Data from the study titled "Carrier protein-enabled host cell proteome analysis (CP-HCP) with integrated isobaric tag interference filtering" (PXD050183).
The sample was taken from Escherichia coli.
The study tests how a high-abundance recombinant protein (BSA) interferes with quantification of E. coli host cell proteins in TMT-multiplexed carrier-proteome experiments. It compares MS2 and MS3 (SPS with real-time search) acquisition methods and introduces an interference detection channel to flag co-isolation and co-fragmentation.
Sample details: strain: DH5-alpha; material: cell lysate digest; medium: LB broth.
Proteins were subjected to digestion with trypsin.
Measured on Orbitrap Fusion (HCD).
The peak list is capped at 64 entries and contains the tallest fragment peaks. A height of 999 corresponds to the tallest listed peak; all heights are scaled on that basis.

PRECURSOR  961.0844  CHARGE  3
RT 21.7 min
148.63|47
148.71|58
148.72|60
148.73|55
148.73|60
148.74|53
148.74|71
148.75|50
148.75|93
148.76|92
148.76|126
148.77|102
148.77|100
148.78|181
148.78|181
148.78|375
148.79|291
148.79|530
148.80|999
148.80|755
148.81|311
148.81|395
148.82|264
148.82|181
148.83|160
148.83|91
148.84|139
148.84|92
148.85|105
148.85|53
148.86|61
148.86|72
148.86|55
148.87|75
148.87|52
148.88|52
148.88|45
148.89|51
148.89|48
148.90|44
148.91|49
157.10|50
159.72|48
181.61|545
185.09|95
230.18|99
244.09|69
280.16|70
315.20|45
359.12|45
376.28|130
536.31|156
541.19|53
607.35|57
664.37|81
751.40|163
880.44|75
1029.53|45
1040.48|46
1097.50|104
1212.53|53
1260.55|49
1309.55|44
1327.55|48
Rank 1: DGAEDAQDDLVPSIQDDGC[+57.0215]ESGAC[+57.0215]K[+229.1629], probability 0.90
Modifications: carbamidomethylation on C19, carbamidomethylation on C24 and a TMT 6/10/11-plex tag on K25
Elemental formula: C111[13C]4H182N31[15N]O50S2
Mass error: +3.0 ppm
Residues the ladder does not order: D1-A3, E4-Q15
Peak assignments: 244.09 b3; 376.28 y1; 536.31 y2; 541.19 b6-H2O; 607.35 y3; 664.37 y4; 751.40 y5; 880.44 y6; 1040.48 y7; 1097.50 y8; 1212.53 y9; 1309.55 y10-H2O; 1327.55 y10